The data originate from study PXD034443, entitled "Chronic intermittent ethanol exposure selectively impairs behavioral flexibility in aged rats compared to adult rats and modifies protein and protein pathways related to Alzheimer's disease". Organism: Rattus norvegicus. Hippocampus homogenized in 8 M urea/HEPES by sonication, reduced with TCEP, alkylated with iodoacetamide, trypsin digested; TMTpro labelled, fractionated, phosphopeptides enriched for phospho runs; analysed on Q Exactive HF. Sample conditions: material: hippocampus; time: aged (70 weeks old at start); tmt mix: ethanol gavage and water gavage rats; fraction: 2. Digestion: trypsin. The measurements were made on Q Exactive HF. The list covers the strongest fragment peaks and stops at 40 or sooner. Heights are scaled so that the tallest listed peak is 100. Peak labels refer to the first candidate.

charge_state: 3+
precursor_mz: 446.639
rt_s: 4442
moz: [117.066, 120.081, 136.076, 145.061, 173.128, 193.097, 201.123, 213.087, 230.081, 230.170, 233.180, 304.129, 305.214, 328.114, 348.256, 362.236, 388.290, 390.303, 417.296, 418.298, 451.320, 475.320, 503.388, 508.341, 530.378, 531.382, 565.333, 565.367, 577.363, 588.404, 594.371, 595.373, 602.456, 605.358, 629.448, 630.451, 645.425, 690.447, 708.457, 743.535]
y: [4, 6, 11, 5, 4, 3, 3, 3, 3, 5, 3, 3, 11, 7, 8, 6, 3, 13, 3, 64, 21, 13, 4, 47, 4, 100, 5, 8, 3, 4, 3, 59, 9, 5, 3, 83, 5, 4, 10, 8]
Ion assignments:
451.320 y1
508.341 y2
595.373 y3
708.457 y4
418.298 b1
531.382 b2
630.451 b3
743.535 b4
577.363 y3-H2O
690.447 y4-H2O
390.303 a1
503.388 a2
602.456 a3
117.066 internal SG-CO
145.061 internal SG
173.128 internal LS-CO
201.123 internal LS
305.214 tag ion
Leading candidate: [+304.2071]-ILVLSGK[+304.2071]
Conf.: 99%
Modified residues: a TMTpro tag on the N-terminus and a TMTpro tag on K7
Chemical formula: C50[13C]14H114N10[15N]4O15
Calculated monoisotopic mass: 1336.8939 Da
Share of listed intensity explained: 80%
Bonds covered: 6 of 6
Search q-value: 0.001
Neutral mass: 1336.895 Da